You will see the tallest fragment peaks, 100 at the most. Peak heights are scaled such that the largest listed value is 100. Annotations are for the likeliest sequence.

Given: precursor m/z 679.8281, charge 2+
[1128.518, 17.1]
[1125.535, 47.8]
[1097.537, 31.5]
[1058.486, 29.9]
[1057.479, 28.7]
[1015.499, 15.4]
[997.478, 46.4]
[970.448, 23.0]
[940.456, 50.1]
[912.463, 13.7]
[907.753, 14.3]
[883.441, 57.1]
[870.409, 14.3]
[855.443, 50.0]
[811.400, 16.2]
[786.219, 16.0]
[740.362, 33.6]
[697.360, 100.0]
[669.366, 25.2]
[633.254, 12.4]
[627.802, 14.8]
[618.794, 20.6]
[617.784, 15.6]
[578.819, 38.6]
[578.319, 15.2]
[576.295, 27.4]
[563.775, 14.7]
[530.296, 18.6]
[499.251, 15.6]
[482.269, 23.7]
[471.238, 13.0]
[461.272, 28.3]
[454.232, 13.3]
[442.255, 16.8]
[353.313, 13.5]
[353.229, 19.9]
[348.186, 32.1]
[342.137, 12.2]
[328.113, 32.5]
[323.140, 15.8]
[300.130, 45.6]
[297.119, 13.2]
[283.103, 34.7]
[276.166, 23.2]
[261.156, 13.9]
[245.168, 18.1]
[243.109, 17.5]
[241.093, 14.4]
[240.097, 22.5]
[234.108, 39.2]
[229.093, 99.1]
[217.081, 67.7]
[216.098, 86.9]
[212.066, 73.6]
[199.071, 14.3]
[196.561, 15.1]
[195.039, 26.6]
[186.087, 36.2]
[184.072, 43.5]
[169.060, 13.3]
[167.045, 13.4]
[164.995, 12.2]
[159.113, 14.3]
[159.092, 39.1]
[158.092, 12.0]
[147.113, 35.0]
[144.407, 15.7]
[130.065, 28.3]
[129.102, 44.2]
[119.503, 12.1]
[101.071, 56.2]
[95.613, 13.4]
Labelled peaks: {"101.071": "Q immonium", "159.092": "W immonium", "216.098": "y2-H2O", "217.081": "y2-NH3", "234.108": "y2", "243.109": "int. GGQ", "353.229": "b3", "482.269": "b4", "499.251": "b9 2+", "618.794": "b11-NH3 2+", "669.366": "a6", "697.360": "b6", "855.443": "a7", "883.441": "b7", "912.463": "a8", "940.456": "b8", "997.478": "b9", "1125.535": "b10"}
Possible sequences: {"RPVESQWGGQQS": "very strong, 99%"}
Molecular formula: C57H87N19O20; Calculated monoisotopic mass: 1357.6375 Da; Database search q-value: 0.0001; Protein match: Signal transducer and activator of transcription (stat5a, A0A671XXQ2); Organism: Sparus aurata; Precursor neutral mass: 1357.642 Da; Residues the ladder does not order: R1-V3, S5-Q6, Q11-S12
Likely co-fragmented peptide: NNASTEYDLSNK (2+), giving y1 147.113, b2 229.093, y2 261.156, b3 300.130, y3 348.186, y4 461.272, y5 576.295

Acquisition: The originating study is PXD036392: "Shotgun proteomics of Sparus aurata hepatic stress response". The sample was taken from Sparus aurata. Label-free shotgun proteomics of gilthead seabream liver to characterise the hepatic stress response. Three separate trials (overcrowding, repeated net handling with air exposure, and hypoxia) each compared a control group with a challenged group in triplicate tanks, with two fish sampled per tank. Recorded for this sample: material: liver; trial: net handling; time: 45 days. Proteolysis: trypsin. The instrument was Q Exactive.